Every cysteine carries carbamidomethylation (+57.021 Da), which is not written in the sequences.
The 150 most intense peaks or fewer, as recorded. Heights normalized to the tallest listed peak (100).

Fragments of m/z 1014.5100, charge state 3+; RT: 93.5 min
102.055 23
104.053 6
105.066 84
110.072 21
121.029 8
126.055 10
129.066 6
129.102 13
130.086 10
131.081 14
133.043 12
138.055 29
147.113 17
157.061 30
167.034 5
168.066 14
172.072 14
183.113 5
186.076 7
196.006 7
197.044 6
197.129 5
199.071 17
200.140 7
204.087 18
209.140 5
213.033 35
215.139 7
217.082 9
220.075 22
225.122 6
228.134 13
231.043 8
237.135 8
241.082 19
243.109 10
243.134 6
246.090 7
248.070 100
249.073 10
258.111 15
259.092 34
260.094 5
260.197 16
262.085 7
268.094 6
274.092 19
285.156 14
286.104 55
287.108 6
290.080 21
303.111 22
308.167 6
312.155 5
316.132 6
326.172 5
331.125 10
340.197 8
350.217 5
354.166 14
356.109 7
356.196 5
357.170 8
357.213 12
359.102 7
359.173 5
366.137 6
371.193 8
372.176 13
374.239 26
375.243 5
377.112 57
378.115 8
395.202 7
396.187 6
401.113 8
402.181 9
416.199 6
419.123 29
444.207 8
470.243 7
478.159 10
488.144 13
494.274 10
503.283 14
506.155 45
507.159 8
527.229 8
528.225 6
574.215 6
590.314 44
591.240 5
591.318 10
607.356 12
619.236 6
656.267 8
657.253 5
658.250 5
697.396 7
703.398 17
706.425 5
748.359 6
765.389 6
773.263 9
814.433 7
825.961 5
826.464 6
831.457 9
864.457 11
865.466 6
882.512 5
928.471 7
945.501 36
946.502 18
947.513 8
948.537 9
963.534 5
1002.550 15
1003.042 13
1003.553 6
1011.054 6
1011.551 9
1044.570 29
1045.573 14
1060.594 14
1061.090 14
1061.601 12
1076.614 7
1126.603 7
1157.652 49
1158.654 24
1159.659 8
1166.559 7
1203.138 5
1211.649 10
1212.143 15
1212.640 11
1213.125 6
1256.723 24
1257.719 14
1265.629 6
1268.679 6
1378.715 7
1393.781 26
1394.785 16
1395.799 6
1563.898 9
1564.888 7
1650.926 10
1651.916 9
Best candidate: SCEELGNMVQELSGLHVLVNQLSENLK via the M+1 peak
Match confidence: very likely, 90%
Mods: only the fixed ones | Theoretical neutral mass: 3039.5005 Da | Protein match: Thrombospondin-2 (THBS2, P35442) | Position in protein: 269-295 | Precursor neutral mass: 3040.508 Da (M+1 peak) | Residues the ladder does not order: S1-C2, G6-M8, Q10-E11, G14-L15
Assignments: y1 147.113; y2 260.197; y3 374.239; y4 503.283; y5 590.314; y6 703.398; y7 831.457; y8 945.501; y9 1044.570; y10 1157.652; y11 1256.723; y12 1393.781; y12(2+) 697.396; y14 1563.898; y15 1650.926; y15(2+) 825.961; y16(2+) 882.512; y18(2+) 1011.054; y19(2+) 1060.594; y22(2+) 1211.649; b2 248.070; b3 377.112; b4 506.155; b5 619.236; y1-H2O 129.102; y1-NH3 130.086; y3-NH3 357.213; y7-NH3 814.433; y8-NH3 928.471; y18-NH3(2+) 1002.550; y22-NH3(2+) 1203.138; b3-H2O 359.102; b4-H2O 488.144; b6-H2O 658.250; a2 220.075; a4 478.159; a5 591.240; internal GN 172.072; internal SE-H2O 199.071; internal VQ-CO 200.140; internal HV-CO 209.140; internal EL-CO 215.139; internal SE 217.082; internal EL-H2O 225.122; internal VQ 228.134; internal HV 237.135; internal EE-H2O 241.082; internal NQ 243.109; internal EL 243.134; internal NM 246.090; internal QE 258.111; internal EE 259.092; internal CE-CO 262.085; internal LGN 285.156; internal CE 290.080; internal GNM 303.111; internal SEN 331.125; internal LHV 350.217; internal EEL-H2O 354.166; internal NQL 356.196; internal MVQ 359.173; internal QEL 371.193; internal EEL 372.176; internal SGLH 395.202; internal CEE-H2O 401.113; internal GNMV 402.181; internal LGNM 416.199; internal CEE 419.123; internal LSEN 444.207; immonium E 102.055; immonium M 104.053; immonium H 110.072; immonium C(cam) 133.043; b2 M+1 249.073; internal EE M+1 260.094; y3 M+1 375.243; b3 M+1 378.115; b4 M+1 507.159; y5 M+1 591.318; y15(2+) M+1 826.464; y8 M+1 946.502; y8 M+2 947.513; y18(2+) M+1 1011.551; y9 M+1 1045.573; y19(2+) M+1 1061.090; y19(2+) M+2 1061.601; y10 M+1 1158.654; y10 M+2 1159.659; y22(2+) M+1 1212.143; y22(2+) M+2 1212.640; y11 M+1 1257.719; y12 M+1 1394.785; y12 M+2 1395.799; y14 M+1 1564.888; y15 M+1 1651.916

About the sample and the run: The sample was obtained from Homo sapiens. Proteome profiling of primary human endothelial cells and fibroblasts activated with interleukin 1-beta, fractionated into secreted, cytoplasmic and nuclear proteins, to define cell type-specific inflammatory signatures. This dataset holds the secreted proteins (supernatant) of stimulated dermal fibroblasts, three biological replicates each injected twice. For digestion, trypsin was used. Fragmentation technique: HCD.